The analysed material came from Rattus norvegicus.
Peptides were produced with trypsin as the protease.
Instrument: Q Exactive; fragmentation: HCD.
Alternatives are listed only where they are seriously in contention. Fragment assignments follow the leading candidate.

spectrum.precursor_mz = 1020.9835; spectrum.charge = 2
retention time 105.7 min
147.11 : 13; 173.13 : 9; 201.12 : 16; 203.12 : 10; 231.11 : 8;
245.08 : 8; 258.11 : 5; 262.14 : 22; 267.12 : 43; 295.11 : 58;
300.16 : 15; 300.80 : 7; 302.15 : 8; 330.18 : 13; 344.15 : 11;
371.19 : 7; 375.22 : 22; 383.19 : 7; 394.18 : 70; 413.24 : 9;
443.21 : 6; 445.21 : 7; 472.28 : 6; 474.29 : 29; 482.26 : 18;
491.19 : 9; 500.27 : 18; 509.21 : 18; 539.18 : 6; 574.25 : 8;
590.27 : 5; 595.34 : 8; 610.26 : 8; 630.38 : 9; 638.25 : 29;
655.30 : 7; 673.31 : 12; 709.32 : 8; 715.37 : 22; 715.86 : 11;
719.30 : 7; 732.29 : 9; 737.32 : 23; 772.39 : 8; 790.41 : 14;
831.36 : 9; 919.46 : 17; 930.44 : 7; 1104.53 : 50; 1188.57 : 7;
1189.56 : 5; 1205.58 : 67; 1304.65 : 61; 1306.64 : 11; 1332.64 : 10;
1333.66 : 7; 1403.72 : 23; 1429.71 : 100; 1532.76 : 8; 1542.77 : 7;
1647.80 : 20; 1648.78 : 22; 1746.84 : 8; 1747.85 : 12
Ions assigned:
147.11 → y1
173.13 → internal VT-CO
201.12 → internal VT
231.11 → b2-CH4SO
245.08 → internal DE
258.11 → internal QE
262.14 → y2
267.12 → a2
295.11 → b2
330.18 → b3-CH4SO
344.15 → internal VDE
375.22 → y3
394.18 → b3
443.21 → internal VDEV
445.21 → b4-CH4SO
474.29 → y4
491.19 → b4-H2O
509.21 → b4
574.25 → b5-CH4SO
610.26 → a5
630.38 → y6
638.25 → b5
709.32 → a6
719.30 → b6-H2O
737.32 → b6
772.39 → y7-H2O
790.41 → y7
919.46 → y8
1104.53 → y10
1205.58 → y11
1304.65 → y12
1403.72 → y13
1532.76 → y14
1647.80 → y15
Top hit: M(ox)FVDEVVTGQEC(cam)GVVLDK (almost certain, 99%)
Molecular formula: C87H141N21O31S2; Calculated monoisotopic mass: 2039.9544 Da; Precursor mass error: -0.9 ppm; Protein match: Alanine--tRNA ligase, cytoplasmic (Aars1, P50475); Residues: 514-531; Organism: Rattus norvegicus; Precursor neutral mass: 2039.952 Da